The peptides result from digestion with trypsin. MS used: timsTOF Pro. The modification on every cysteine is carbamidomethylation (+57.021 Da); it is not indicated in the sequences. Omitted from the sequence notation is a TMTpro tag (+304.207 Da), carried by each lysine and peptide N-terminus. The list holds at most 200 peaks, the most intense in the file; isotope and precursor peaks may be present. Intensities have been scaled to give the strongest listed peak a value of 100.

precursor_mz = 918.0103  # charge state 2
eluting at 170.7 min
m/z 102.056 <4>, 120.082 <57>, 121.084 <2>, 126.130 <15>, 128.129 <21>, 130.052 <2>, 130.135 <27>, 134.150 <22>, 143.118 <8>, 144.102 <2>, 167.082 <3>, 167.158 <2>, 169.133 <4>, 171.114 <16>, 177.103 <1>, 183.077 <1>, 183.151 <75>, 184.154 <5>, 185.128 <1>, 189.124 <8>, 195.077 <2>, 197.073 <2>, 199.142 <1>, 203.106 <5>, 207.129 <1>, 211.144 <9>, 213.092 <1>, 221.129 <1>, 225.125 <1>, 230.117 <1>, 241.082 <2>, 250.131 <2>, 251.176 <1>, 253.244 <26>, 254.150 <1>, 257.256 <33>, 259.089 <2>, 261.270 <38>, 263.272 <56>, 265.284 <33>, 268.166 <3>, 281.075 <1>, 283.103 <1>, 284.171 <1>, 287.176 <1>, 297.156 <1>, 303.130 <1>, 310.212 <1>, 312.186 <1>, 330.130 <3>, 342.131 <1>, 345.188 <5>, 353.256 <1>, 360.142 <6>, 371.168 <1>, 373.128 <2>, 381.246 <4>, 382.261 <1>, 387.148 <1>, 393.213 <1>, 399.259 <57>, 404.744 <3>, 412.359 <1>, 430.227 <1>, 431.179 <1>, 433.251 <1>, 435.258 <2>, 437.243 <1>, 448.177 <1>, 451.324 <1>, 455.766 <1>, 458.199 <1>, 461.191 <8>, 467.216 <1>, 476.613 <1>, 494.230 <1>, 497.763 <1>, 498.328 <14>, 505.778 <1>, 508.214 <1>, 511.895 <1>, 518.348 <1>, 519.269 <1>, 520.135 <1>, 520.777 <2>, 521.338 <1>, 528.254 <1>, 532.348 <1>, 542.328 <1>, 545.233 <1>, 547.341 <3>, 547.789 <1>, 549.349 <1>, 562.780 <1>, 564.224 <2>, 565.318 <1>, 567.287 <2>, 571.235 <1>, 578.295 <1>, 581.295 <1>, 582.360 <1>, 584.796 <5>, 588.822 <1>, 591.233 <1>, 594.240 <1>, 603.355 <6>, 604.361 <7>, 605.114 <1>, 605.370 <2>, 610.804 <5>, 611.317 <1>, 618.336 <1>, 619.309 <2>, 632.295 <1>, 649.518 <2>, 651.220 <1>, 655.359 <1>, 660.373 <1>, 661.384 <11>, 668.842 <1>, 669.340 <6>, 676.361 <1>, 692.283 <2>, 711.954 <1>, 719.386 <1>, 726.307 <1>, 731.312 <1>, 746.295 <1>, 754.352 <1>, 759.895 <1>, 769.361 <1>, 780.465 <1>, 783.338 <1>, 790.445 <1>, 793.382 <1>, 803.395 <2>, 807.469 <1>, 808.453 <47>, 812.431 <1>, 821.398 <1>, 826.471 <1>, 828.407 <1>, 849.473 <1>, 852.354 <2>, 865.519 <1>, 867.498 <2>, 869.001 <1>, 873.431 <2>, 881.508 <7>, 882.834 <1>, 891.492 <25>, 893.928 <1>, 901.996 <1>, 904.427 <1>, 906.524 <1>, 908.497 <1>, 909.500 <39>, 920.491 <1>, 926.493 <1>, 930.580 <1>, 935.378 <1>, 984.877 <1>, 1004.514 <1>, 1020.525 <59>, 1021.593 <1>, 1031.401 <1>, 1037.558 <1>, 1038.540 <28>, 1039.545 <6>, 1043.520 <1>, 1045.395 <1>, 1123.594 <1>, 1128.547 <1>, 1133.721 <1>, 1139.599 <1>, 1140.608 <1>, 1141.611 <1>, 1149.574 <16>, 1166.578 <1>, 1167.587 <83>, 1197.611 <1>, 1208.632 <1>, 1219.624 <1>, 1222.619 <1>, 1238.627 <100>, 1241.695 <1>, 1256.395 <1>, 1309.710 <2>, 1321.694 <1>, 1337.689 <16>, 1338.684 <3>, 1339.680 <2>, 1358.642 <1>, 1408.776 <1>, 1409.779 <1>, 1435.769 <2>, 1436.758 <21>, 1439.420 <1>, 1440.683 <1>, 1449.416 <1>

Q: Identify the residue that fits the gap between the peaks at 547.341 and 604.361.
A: A difference of 57.020 is observed; it matches glycine (G), residue mass 57.021.

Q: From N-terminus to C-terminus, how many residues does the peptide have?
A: Its length is 15 residues.

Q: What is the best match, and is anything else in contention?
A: ELGGFTEEAVVPLGL
Confidence in the match: 0.99

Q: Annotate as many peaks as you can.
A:
immonium E 102.056
immonium F 120.082
immonium F iso1 121.084
tag reporter 126.130
tag reporter 128.129
tag reporter 130.135
tag reporter 134.150
y2-H2O 171.114
int PL-CO 183.151
int PL-CO iso1 184.154
y2 189.124
int VV 199.142
int PL 211.144
int PLG 268.166
int VPL 310.212
int EEA 330.130
int TEE-H2O 342.131
int TEE 360.142
y4 399.259
int TEEA 431.179
y5 498.328
b2 547.341
b3 604.361
b3 iso1 605.370
b4 661.384
b5-H2O 790.445
b5 808.453
a6 881.508
b6-H2O 891.492
b6 909.500
b7-H2O 1020.525
b7 1038.540
b7 iso1 1039.545
b8-H2O 1149.574
b8 1167.587
b9 1238.627
b10 1337.689
b10 iso1 1338.684
b10 iso2 1339.680
b11 1436.758